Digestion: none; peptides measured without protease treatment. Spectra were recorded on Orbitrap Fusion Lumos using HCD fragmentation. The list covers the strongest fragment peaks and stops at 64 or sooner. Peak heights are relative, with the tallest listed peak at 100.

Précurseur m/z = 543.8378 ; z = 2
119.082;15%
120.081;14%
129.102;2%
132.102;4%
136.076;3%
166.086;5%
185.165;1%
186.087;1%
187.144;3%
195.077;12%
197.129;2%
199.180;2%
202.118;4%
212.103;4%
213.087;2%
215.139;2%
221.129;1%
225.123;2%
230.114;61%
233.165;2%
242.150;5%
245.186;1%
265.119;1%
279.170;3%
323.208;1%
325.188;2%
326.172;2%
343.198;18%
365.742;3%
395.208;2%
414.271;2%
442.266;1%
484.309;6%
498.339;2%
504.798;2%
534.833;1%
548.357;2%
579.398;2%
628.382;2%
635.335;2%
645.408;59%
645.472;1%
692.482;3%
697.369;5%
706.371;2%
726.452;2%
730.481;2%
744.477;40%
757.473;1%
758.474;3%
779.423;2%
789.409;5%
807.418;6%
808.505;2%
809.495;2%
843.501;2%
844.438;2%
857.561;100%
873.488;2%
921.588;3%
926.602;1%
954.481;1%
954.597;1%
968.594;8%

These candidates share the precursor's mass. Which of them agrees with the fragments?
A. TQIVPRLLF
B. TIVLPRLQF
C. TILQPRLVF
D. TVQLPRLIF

Answer A: TQIVPRLLF.

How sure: 99%
Peak labels:
| m/z | ion |
|---|---|
| 120.081 | imm. F |
| 166.086 | y1+ |
| 197.129 | internal VP |
| 202.118 | a2+ |
| 212.103 | b2-H2O+ |
| 213.087 | b2-NH3+ |
| 230.114 | b2+ |
| 242.150 | internal QI |
| 279.170 | y2+ |
| 323.208 | y5++ |
| 325.188 | b3-H2O+ |
| 326.172 | b3-NH3+ |
| 343.198 | b3+ |
| 414.271 | a4+ |
| 442.266 | b4+ |
| 534.833 | precursor-H2O++ |
| 548.357 | y4+ |
| 628.382 | y5-NH3+ |
| 645.408 | y5+ |
| 744.477 | y6+ |
| 808.505 | b7+ |
| 857.561 | y7+ |
| 921.588 | b8+ |
| 968.594 | y8-NH3+ |